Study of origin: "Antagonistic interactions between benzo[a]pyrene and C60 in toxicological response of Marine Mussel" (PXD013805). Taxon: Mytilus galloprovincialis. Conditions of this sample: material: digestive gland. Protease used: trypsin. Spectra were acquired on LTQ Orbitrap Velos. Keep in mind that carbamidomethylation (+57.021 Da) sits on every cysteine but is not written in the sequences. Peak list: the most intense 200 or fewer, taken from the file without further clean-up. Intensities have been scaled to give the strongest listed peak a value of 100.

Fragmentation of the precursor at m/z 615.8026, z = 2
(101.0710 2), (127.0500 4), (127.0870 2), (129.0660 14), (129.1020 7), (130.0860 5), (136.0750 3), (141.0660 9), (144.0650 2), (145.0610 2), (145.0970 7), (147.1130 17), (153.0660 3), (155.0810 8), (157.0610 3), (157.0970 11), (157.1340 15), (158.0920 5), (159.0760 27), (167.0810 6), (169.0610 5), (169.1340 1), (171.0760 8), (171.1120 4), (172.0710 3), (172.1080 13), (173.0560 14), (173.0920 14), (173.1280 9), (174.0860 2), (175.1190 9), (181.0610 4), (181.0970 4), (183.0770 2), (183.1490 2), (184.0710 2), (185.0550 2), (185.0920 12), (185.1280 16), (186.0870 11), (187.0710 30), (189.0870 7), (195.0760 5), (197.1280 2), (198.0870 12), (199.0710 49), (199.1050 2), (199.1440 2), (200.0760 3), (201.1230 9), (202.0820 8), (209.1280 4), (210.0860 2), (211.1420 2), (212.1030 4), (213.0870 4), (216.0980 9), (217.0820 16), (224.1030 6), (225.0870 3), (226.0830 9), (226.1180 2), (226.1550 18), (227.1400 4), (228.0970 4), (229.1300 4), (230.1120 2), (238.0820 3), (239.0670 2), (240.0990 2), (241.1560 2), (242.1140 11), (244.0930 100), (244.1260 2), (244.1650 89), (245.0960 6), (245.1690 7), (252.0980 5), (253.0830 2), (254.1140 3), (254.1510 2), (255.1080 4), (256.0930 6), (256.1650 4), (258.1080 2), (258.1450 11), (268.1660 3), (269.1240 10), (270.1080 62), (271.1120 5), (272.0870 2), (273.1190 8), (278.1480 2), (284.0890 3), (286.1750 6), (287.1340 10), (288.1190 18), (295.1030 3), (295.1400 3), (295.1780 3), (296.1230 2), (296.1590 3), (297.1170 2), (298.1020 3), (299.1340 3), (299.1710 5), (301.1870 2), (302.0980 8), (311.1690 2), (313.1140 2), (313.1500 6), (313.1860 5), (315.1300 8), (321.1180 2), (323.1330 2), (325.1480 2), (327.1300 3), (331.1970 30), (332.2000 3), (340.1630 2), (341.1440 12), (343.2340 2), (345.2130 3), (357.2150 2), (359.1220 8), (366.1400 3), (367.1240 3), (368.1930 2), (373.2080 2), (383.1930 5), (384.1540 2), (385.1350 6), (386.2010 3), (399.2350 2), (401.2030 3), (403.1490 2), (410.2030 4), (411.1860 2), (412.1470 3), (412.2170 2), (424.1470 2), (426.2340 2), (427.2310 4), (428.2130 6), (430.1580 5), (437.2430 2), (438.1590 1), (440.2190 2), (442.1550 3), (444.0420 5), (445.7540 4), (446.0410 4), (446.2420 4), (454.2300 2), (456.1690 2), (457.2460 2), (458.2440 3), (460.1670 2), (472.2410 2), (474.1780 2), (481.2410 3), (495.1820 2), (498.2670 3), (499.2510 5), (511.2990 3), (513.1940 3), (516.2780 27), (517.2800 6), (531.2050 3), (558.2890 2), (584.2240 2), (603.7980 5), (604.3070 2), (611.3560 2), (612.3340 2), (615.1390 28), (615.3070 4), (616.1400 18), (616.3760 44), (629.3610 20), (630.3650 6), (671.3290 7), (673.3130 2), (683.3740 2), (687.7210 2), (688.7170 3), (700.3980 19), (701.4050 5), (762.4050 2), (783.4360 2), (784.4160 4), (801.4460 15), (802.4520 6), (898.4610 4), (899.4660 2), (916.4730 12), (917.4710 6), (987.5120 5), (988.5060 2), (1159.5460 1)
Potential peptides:
1. AGDADTAIANSPK - near certain, 99%
Mods: none
Precursor mass error: +1.5 ppm
Bonds covered: 10 of 12
Peak labels:
147.1130  y(1)
244.1650  y(2)
331.1970  y(3)
516.2780  y(5)
629.3610  y(6)
700.3980  y(7)
801.4460  y(8)
916.4730  y(9)
987.5120  y(10)
129.0660  b(2)
244.0930  b(3)
315.1300  b(4)
430.1580  b(5)
531.2050  b(6)
129.1020  y(1)-H2O
130.0860  y(1)-NH3
226.1550  y(2)-H2O
227.1400  y(2)-NH3
313.1860  y(3)-H2O
427.2310  y(4)-H2O
428.2130  y(4)-NH3
498.2670  y(5)-H2O
499.2510  y(5)-NH3
611.3560  y(6)-H2O
612.3340  y(6)-NH3
683.3740  y(7)-NH3
783.4360  y(8)-H2O
784.4160  y(8)-NH3
898.4610  y(9)-H2O
226.0830  b(3)-H2O
297.1170  b(4)-H2O
412.1470  b(5)-H2O
513.1940  b(6)-H2O
101.0710  a(2)
216.0980  a(3)
287.1340  a(4)
255.1080  int(ANS-H2O)
256.1650  int(AIA)
268.1660  int(TAI-H2O)
270.1080  int(ADT-H2O)
273.1190  int(ANS)
286.1750  int(TAI)
288.1190  int(ADT)
299.1340  int(NSP)
299.1710  int(IAN)
302.0980  int(DAD)
357.2150  int(TAIA)
359.1220  int(GDAD)
386.2010  int(IANS)
401.2030  int(DTAI)
403.1490  int(DADT)
245.0960  b(3)+i
245.1690  y(2)+i
271.1120  int(ADT-H2O)+i
332.2000  y(3)+i
517.2800  y(5)+i
630.3650  y(6)+i
701.4050  y(7)+i
802.4520  y(8)+i
899.4660  y(9)-H2O+i
917.4710  y(9)+i